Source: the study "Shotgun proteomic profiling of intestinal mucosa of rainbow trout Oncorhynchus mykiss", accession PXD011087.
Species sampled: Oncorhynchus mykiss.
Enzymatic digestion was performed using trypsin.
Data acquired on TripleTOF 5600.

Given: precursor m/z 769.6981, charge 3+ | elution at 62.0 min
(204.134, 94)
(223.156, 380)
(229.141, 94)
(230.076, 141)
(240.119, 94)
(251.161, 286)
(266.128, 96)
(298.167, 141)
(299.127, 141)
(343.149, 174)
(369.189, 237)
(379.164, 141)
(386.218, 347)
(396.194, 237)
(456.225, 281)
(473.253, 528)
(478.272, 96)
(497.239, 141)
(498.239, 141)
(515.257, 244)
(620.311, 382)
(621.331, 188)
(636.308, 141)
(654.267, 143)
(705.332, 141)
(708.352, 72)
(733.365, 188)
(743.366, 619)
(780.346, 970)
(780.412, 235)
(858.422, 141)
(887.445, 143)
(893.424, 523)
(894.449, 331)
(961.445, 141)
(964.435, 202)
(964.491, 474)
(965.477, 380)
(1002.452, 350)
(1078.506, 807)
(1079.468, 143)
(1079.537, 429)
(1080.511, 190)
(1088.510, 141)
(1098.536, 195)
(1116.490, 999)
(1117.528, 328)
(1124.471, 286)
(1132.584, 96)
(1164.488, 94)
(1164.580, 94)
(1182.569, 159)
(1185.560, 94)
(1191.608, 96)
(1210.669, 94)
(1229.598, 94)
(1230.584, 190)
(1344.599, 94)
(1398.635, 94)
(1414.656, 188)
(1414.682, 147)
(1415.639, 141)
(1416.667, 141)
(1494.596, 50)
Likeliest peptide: HLYTLDSGDNINALC(cam)FSPNR
Assignment confidence: 99%
Chemical formula: C99H151N29O33S; Calculated monoisotopic mass: 2306.0750 Da; Mass error: -1.1 ppm; Matched intensity: 48%; Backbone bonds with an ion: 10 of 19; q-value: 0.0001; Order taken from the database: H1-T4, L5-D6, S7-D9, N12-A13, P18-R20
Fragment ions: a2 = 223.156 | DN internal = 230.076 | y3-NH3 = 369.189 | y3 = 386.218 | y4-NH3 = 456.225 | y4 = 473.253 | b4 = 515.257 | y5 = 620.311 | b6 = 743.366 | y6 = 780.346 | y7 = 893.424 | b17++ = 961.445 | b9 = 1002.452 | y9 = 1078.506 | b10 = 1116.490 | y10 = 1191.608 | b11 = 1229.598 | b13 = 1414.656